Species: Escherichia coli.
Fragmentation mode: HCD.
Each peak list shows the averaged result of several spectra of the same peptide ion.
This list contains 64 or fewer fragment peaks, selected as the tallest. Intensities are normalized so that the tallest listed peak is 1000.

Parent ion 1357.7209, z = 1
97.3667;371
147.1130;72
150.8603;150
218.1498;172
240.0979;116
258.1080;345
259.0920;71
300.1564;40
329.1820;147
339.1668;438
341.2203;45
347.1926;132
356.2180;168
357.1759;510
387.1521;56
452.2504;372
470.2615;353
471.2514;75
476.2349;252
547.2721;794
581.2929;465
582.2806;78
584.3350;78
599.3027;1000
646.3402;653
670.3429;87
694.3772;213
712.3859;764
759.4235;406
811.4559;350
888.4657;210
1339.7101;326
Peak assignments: 147.11 y1; 218.15 y2; 258.11 b2; 259.09 internal EE; 300.16 internal VAE; 329.18 a3; 341.22 internal QVL; 347.19 y3; 356.22 internal LEI; 357.18 b3; 470.26 b4; 476.23 y4; 547.27 y5; 599.30 b5; 646.34 y6; 694.38 b6-H2O; 712.39 b6; 759.42 y7; 811.46 b7; 888.47 y8; 1339.71 parent-H2O
Interpretation: EQVLEIVAEEAK - near certain, 99%
Chemical formula: C59H100N14O22; Monoisotopic mass: 1356.7137 Da; Cleavages seen: 10 of 11; Protein's organism: Escherichia coli